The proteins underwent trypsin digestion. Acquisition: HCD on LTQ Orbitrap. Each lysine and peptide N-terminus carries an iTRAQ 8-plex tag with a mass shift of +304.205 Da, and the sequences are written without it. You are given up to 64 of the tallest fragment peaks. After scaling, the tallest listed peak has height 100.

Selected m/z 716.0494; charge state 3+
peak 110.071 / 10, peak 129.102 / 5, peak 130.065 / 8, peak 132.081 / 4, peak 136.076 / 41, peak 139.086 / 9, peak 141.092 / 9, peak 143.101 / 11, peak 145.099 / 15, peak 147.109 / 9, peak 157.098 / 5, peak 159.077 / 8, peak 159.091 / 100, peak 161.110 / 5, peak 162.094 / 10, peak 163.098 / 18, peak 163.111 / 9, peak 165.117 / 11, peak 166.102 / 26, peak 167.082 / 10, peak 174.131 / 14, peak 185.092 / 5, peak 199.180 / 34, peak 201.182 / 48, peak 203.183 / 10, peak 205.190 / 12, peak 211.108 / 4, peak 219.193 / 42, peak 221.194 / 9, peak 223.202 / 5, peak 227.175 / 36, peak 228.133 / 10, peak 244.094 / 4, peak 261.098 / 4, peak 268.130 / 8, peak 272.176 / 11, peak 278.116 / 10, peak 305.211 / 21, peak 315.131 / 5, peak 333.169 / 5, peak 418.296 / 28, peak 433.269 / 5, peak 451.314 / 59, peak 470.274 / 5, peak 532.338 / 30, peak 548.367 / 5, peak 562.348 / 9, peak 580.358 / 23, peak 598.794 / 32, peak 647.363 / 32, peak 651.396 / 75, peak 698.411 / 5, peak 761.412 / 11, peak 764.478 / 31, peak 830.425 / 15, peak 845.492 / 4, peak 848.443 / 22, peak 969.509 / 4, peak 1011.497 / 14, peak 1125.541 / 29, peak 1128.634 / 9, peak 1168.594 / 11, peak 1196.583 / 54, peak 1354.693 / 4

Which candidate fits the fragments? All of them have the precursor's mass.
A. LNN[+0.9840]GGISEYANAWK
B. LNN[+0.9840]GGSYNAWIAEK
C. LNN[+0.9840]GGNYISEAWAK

B, i.e. LNN[+0.9840]GGSYNAWIAEK. Matches among the b and y ions: 5 for A, 12 for B and 5 for C.

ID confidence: high
Assigned peaks: 451.314 -> y1, 580.358 -> y2, 651.396 -> y3, 764.478 -> y4, 418.296 -> b1, 532.338 -> b2, 647.363 -> b3, 761.412 -> b5, 848.443 -> b6, 1011.497 -> b7, 1125.541 -> b8, 1196.583 -> b9, 562.348 -> y2-H2O, 830.425 -> b6-H2O, 136.076 -> imm Y, 159.091 -> imm W, 305.211 -> tag ion